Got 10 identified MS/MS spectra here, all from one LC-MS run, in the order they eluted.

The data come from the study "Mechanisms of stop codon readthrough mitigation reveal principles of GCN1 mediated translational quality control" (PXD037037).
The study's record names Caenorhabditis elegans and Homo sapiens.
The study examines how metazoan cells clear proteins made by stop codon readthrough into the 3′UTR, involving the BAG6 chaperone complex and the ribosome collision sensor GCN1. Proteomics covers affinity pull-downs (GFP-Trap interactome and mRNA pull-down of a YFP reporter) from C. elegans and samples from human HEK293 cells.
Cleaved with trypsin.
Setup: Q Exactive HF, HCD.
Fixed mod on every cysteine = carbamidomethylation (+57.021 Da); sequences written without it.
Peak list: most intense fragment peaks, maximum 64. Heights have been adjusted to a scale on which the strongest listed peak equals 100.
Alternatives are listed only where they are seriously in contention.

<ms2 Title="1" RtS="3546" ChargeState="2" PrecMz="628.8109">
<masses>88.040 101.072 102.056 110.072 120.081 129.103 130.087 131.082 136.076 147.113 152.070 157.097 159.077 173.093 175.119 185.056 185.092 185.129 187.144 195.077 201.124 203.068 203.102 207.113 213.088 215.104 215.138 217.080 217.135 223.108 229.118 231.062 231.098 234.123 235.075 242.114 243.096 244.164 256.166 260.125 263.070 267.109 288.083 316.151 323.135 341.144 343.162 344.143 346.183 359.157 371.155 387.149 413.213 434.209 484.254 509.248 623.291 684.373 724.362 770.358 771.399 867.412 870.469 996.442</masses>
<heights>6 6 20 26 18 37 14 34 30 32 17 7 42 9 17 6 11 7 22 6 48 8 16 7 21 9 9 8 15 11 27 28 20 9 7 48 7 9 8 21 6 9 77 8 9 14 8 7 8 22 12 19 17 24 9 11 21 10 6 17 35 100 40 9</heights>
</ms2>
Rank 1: DDGVVSSLAHEK [99%]
Explained intensity: 34%
Assigned peaks: y1 (147.11), y3 (413.21), y4 (484.25), y6 (684.37), y7 (771.40), y8 (870.47), b2 (231.06), b3 (288.08), b4 (387.15), y1-H2O (129.10), y1-NH3 (130.09), a1 (88.04), a2 (203.07), a4 (359.16), int. GVV (256.17), imm E (102.06), imm H (110.07)
Another precursor seems to contribute: SATEPFNYNGR, charge 2, m/z 628.29; its peaks: b2 (159.08), y1 (175.12), b3 (260.13), y3 (346.18), y4 (509.25), y5 (623.29), y6 (770.36), y7 (867.41)

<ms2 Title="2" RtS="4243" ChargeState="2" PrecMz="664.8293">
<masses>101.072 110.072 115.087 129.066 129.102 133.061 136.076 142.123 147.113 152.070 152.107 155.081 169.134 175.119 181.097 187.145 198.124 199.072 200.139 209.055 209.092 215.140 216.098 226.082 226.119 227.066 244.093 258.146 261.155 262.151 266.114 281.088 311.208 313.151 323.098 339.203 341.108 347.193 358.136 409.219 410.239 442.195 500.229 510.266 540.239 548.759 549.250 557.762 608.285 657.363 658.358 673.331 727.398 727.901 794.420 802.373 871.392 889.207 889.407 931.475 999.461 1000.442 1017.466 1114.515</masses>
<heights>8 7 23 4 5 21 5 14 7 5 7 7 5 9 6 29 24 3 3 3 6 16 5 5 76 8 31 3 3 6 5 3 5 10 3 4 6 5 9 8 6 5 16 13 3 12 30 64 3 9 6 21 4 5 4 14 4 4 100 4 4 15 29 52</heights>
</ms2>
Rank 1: LTPQSEYTFSR [99%]
Explained intensity: 69%
Assigned peaks: y1 (175.12), y2 (262.15), y3 (409.22), y4 (510.27), y5 (673.33), y6 (802.37), y7 (889.41), y8 (1017.47), y9 (1114.52), y9++ (557.76), y10++ (608.29), b2 (215.14), y7-H2O (871.39), y8-H2O (999.46), y8-NH3 (1000.44), y8-H2O++ (500.23), y9-H2O++ (548.76), y9-NH3++ (549.25), a2 (187.15), int. PQ-CO (198.12), int. QS (216.10), int. PQ (226.12), int. PQS (313.15), int. PQSE (442.20), imm Q (101.07), imm Y (136.08)

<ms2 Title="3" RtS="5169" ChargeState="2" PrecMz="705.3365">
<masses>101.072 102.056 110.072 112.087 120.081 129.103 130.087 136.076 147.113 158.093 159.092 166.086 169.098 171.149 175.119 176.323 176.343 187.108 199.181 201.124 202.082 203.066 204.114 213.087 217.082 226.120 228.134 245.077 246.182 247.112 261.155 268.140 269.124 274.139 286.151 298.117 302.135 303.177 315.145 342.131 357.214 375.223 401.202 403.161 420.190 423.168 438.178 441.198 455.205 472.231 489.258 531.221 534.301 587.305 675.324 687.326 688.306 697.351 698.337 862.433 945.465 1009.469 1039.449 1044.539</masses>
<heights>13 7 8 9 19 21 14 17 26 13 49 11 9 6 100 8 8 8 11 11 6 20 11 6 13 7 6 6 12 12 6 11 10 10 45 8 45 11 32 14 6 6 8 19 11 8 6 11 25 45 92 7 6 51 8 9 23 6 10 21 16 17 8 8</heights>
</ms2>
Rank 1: SDVVM(ox)FQPDEVK [99%]
Explained intensity: 34%
Assigned peaks: y1 (147.11), y2 (246.18), y3 (375.22), y5 (587.31), y7 (862.43), y8 (1009.47), b2 (203.07), b3 (302.14), b4 (401.20), y1-H2O (129.10), y1-NH3 (130.09), y3-H2O (357.21), y6-H2O (697.35), y6-NH3 (698.34), y8-CH4SO (945.47), y9-CH4SO (1044.54), a3 (274.14), int. PDE (342.13), int. M(ox)FQ (423.17), int. PDEV (441.20), imm Q (101.07), imm E (102.06), imm F (120.08)

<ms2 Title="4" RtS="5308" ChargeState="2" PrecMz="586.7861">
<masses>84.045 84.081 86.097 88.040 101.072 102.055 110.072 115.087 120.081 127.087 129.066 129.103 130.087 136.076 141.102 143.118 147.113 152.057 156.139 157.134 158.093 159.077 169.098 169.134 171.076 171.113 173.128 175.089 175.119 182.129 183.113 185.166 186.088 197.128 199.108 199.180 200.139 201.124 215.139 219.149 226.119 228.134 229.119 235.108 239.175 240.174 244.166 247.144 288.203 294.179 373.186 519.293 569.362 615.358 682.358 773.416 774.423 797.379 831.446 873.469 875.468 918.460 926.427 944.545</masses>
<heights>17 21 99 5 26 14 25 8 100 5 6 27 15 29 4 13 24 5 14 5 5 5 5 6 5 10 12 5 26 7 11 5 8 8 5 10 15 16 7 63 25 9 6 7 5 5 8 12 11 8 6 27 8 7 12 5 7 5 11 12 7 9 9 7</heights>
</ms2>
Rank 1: FVEDYPQFK [99%]
Explained intensity: 46%
Assigned peaks: y1 (147.11), y2 (294.18), y4 (519.29), y5 (682.36), y6 (797.38), y7 (926.43), b2 (247.14), y1-H2O (129.10), y1-NH3 (130.09), a2 (219.15), int. PQF (373.19), imm E-H2O (84.05), imm K-NH3 (84.08), imm D (88.04), imm Q (101.07), imm E (102.06), imm F (120.08), imm Y (136.08)

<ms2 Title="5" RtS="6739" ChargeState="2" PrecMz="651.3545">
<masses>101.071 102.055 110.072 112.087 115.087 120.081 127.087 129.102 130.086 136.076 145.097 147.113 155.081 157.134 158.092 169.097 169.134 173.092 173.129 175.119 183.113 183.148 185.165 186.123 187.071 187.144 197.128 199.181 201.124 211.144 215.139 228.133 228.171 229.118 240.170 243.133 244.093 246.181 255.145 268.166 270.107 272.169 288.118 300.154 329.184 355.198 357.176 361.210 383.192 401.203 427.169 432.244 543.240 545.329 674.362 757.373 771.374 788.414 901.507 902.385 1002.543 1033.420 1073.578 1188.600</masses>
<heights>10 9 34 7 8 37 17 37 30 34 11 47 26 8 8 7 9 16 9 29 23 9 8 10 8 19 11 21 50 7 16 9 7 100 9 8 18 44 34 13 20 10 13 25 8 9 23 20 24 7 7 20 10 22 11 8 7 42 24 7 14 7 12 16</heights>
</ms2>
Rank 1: LDATLNELADVK [99%]
Explained intensity: 64%
Assigned peaks: y1 (147.11), y2 (246.18), y3 (361.21), y4 (432.24), y5 (545.33), y7 (788.41), y8 (901.51), y9 (1002.54), y10 (1073.58), y11 (1188.60), b2 (229.12), b3 (300.15), b4 (401.20), b7 (757.37), y1-H2O (129.10), y1-NH3 (130.09), y2-H2O (228.17), b4-H2O (383.19), a2 (201.12), int. AT-CO (145.10), int. AT-H2O (155.08), int. AT (173.09), int. DA (187.07), int. TL-CO (187.14), int. TL-H2O (197.13), int. TL (215.14), int. LN (228.13), int. EL (243.13), int. NE (244.09), int. DAT-H2O (270.11), int. DAT (288.12), int. TLN (329.18), int. LNE (357.18), imm E (102.06)

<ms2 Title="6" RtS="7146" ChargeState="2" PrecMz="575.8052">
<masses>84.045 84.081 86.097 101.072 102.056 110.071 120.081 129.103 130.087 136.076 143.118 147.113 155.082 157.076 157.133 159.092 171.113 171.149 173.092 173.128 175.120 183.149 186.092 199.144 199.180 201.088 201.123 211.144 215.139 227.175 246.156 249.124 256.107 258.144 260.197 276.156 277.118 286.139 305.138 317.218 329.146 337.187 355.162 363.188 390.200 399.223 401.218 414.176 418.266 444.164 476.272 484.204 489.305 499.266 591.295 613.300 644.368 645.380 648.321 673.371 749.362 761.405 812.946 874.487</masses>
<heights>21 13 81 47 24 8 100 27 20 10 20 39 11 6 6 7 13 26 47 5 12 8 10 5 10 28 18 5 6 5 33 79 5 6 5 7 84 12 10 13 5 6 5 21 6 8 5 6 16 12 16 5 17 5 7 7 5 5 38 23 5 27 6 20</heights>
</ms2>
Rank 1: FEILGDLSEK [99%]
Explained intensity: 62%
Assigned peaks: y1 (147.11), y2 (276.16), y3 (363.19), y4 (476.27), y5 (591.30), y6 (648.32), y7 (761.41), y8 (874.49), b2 (277.12), b3 (390.20), y1-H2O (129.10), y1-NH3 (130.09), y2-H2O (258.14), a2 (249.12), int. LG-CO (143.12), int. LG (171.11), int. LS-CO (173.13), int. IL-CO (199.18), int. LS (201.12), int. IL (227.18), int. LGD (286.14), int. ILGD (399.22), imm E-H2O (84.05), imm K-NH3 (84.08), imm L/I (86.10), imm E (102.06), imm F (120.08)

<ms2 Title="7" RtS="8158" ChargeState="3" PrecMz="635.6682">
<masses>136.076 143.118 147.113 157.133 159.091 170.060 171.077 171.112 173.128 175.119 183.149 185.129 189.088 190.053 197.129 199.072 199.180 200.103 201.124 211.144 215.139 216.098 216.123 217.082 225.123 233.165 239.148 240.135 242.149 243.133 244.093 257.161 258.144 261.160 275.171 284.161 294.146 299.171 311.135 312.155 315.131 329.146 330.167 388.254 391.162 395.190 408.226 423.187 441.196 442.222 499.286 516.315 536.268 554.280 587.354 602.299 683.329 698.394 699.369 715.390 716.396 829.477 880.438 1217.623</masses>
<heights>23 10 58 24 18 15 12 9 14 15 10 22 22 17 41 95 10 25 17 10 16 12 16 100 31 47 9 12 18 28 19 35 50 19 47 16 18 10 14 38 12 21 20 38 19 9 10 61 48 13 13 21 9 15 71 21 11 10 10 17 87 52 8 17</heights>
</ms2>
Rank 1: IANEFISTSNLLGHGFGK [90%]
Explained intensity: 11%
Assigned peaks: y1 (147.11), y4 (408.23), y6 (602.30), y7 (715.39), y12 (1217.62), b2 (185.13), b3 (299.17), a2 (157.13)

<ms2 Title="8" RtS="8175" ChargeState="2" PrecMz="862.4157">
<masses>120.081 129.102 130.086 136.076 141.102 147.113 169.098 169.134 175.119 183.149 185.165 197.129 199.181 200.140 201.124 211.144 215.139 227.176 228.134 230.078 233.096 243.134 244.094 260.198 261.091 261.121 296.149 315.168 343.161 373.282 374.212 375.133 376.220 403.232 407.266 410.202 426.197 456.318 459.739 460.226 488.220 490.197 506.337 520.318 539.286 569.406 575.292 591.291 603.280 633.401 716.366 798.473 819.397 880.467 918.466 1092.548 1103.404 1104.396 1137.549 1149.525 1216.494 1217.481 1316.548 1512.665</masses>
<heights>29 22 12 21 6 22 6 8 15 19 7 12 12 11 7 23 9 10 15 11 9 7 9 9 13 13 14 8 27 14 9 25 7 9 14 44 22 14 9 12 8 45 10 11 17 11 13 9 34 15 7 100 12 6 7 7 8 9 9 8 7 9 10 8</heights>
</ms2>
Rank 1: MENLVQDEFELAASK [90%]
Explained intensity: 19%
Assigned peaks: y1 (147.11), y4 (376.22), y10 (1137.55), b2 (261.09), b3 (375.13), b4 (488.22), y1-H2O (129.10), y1-NH3 (130.09), y7-H2O++ (374.21), a2 (233.10), a4 (460.23), imm F (120.08)

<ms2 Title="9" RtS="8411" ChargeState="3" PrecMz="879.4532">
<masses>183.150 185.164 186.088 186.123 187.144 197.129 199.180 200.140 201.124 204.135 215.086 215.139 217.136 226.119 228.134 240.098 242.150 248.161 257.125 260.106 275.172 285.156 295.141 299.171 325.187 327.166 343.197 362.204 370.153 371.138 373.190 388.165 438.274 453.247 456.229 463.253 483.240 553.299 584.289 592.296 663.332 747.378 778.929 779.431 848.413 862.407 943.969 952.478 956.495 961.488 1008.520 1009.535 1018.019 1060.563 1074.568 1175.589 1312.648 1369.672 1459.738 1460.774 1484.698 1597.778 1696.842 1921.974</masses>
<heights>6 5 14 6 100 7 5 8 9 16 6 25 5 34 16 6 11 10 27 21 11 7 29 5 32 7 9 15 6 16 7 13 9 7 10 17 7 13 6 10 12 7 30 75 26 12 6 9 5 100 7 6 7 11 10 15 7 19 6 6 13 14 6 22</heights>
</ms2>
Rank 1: TIQGAMIPQVLDGHDVLGQAETSAGK [99%]
Explained intensity: 70%
Assigned peaks: y2 (204.14), y3 (275.17), y4 (362.20), y5 (463.25), y6 (592.30), y7 (663.33), y9 (848.41), y10 (961.49), y11 (1060.56), y12 (1175.59), y13 (1312.65), y14 (1369.67), y15 (1484.70), y16 (1597.78), y17 (1696.84), y19 (1921.97), y20++ (1018.02), b2 (215.14), b3 (343.20), y2-H2O (186.12), y19-H2O++ (952.48), b2-H2O (197.13), b3-H2O (325.19), b5-H2O (453.25), b6-H2O (584.29), a2 (187.14), int. QG (186.09), int. QV-CO (200.14), int. PQ (226.12), int. QV (228.13), int. IQ (242.15), int. QGA (257.13), int. GAM (260.11), int. IQG (299.17), int. GAMI (373.19), int. QGAM (388.17), int. IPQV (438.27), int. PQVLD (553.30)

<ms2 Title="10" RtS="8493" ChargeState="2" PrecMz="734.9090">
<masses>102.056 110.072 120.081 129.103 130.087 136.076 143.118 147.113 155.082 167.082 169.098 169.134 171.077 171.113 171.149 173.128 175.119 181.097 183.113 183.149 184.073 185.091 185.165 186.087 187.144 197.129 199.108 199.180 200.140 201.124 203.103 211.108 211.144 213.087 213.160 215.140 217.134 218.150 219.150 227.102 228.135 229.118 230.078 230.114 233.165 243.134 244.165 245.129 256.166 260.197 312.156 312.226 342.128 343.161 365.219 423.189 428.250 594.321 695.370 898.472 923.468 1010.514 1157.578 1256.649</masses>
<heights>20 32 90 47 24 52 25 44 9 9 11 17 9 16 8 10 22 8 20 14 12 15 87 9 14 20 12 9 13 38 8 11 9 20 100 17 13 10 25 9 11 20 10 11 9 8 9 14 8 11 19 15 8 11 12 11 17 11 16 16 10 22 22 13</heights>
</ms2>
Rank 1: LVVFSDLTTQFAK [99%]
Explained intensity: 54%
Assigned peaks: y1 (147.11), y2 (218.15), y3 (365.22), y5 (594.32), y6 (695.37), y8 (923.47), y9 (1010.51), y10 (1157.58), y11 (1256.65), b2 (213.16), b3 (312.23), y1-H2O (129.10), y1-NH3 (130.09), y2-H2O (200.14), y2-NH3 (201.12), a2 (185.17), int. TT-H2O (185.09), int. LT-CO (187.14), int. LT-H2O (197.13), int. TT (203.10), int. LT (215.14), int. DL (229.12), int. TQ (230.11), imm F (120.08)